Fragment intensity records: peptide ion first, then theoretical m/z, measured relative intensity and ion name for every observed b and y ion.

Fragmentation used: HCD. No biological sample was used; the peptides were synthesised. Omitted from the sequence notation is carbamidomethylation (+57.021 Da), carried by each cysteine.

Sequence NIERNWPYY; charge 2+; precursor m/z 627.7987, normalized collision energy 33
(182.081, 24) "y1"
(228.134, 12) "b2"
(345.145, 18) "y2"
(357.177, 3) "b3"
(407.204, 9) "b6++"
(442.197, 24) "y3"
(455.730, 8) "b7++"
(513.278, 13) "b4"
(627.321, 51) "b5"
(813.400, 100) "b6"
(898.421, 10) "y6"
(1027.463, 46) "y7"
(1073.516, 14) "b8"

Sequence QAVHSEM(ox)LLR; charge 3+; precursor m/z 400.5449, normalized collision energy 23
(175.119, 21) "y1"
(200.103, 2) "b2"
(201.147, 6) "y3++"
(274.665, 16) "y4++"
(288.203, 76) "y2"
(326.656, 3) "b6++"
(339.186, 2) "y5++"
(382.702, 10) "y6++"
(401.287, 100) "y3"
(451.232, 52) "y7++"
(500.766, 33) "y8++"
(536.284, 23) "y9++"
(548.323, 38) "y4"
(652.305, 8) "b6"
(677.365, 10) "y5"
(764.397, 25) "y6"

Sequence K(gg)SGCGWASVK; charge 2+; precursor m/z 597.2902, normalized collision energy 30
(147.113, 29) "y1"
(246.181, 14) "y2"
(330.177, 18) "b2"
(333.213, 28) "y3"
(387.199, 5) "b3"
(395.669, 2) "b6++"
(404.250, 22) "y4"
(431.187, 2) "b7++"
(474.703, 2) "b8++"
(547.229, 6) "b4"
(590.330, 6) "y5"
(604.251, 4) "b5"
(647.351, 23) "y6"
(790.330, 10) "b6"
(807.382, 14) "y7"
(861.367, 12) "b7"
(864.403, 100) "y8"
(948.399, 10) "b8"
(951.435, 86) "y9"
(1047.468, 10) "b9"

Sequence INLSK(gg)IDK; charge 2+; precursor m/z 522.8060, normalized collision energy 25
(147.113, 7) "y1"
(228.134, 75) "b2"
(262.140, 10) "y2"
(341.218, 14) "b3"
(375.224, 7) "y3"
(409.243, 6) "y6++"
(428.250, 2) "b4"
(466.264, 17) "y7++"
(617.362, 12) "y4"
(670.388, 3) "b5"
(704.394, 64) "y5"
(783.472, 5) "b6"
(817.478, 100) "y6"
(898.499, 6) "b7"
(931.521, 55) "y7"

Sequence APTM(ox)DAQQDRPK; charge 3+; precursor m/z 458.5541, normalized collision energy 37
(147.113, 9) "y1"
(169.097, 23) "b2"
(200.637, 7) "y3++"
(244.166, 29) "y2"
(270.145, 6) "b3"
(322.180, 2) "y5++"
(386.209, 3) "y6++"
(400.267, 57) "y3"
(417.180, 7) "b4"
(421.728, 17) "y7++"
(479.241, 13) "y8++"
(515.294, 72) "y4"
(532.207, 45) "b5"
(552.759, 12) "y9++"
(603.283, 17) "y10++"
(643.352, 100) "y5"
(651.809, 3) "y11++"
(731.303, 2) "b7"
(771.411, 35) "y6"
(842.448, 30) "y7"
(957.475, 39) "y8"
(1104.510, 2) "y9"
(1205.558, 1) "y10"

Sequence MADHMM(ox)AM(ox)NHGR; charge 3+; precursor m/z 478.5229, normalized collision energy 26
(175.119, 8) "y1"
(185.103, 17) "y3++"
(203.085, 31) "b2"
(232.140, 29) "y2"
(242.125, 6) "y4++"
(315.642, 6) "y5++"
(318.112, 10) "b3"
(351.161, 10) "y6++"
(369.199, 40) "y3"
(402.646, 15) "b7++"
(424.679, 10) "y7++"
(455.171, 23) "b4"
(483.242, 35) "y4"
(490.199, 31) "y8++"
(558.728, 40) "y9++"
(586.211, 12) "b5"
(616.242, 60) "y10++"
(630.278, 8) "y5"
(651.760, 100) "y11++"
(701.315, 12) "y6"
(733.247, 6) "b6"
(804.284, 10) "b7"
(848.350, 6) "y7"
(951.319, 4) "b8"
(979.391, 6) "y8"

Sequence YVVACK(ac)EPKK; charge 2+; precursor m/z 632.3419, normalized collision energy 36
(147.113, 11) "y1"
(263.139, 100) "b2"
(275.208, 8) "y2"
(362.207, 10) "b3"
(372.261, 87) "y3"
(416.223, 11) "y6++"
(451.742, 14) "y7++"
(671.409, 22) "y5"
(831.439, 50) "y6"
(902.476, 93) "y7"
(1001.545, 95) "y8"
(1100.613, 9) "y9"